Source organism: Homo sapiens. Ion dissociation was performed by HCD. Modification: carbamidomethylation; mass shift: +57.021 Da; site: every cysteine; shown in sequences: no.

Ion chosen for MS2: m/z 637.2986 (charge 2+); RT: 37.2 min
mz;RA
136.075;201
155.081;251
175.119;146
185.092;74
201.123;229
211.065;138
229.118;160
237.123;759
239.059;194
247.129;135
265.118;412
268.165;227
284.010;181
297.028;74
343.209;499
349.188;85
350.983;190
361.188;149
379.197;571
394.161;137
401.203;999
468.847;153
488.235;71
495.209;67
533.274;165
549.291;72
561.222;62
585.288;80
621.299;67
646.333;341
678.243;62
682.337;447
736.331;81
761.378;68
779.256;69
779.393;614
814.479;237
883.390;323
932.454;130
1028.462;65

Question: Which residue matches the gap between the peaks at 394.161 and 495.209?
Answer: Between the peaks lies a gap of 101.048, matching threonine (T), for which the residue mass is 101.048.

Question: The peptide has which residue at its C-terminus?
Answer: That is aspartate (D).

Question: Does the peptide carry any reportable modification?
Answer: Negative.

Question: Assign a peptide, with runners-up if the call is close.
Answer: TYETPPPSPGLD (prob. 99%)

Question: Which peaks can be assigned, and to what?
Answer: y2 247.129 | y4 401.203 | y5 488.235 | y6 585.288 | y7 682.337 | y8 779.393 | b2 265.118 | b3 394.161 | b4 495.209 | y2-H2O 229.118 | y8-H2O 761.378 | a2 237.123 | PG internal 155.081 | PS internal 185.092 | PGL internal 268.165 | PPPS internal 379.197 | PPPSPG internal 533.274 | Y immonium 136.075

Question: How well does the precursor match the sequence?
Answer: The calculated value is m/z 637.3010, and the resulting error is -3.7 ppm.

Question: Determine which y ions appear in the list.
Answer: y2, y4, y5, y6, y7 and y8.

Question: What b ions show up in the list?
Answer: b2, b3 and b4.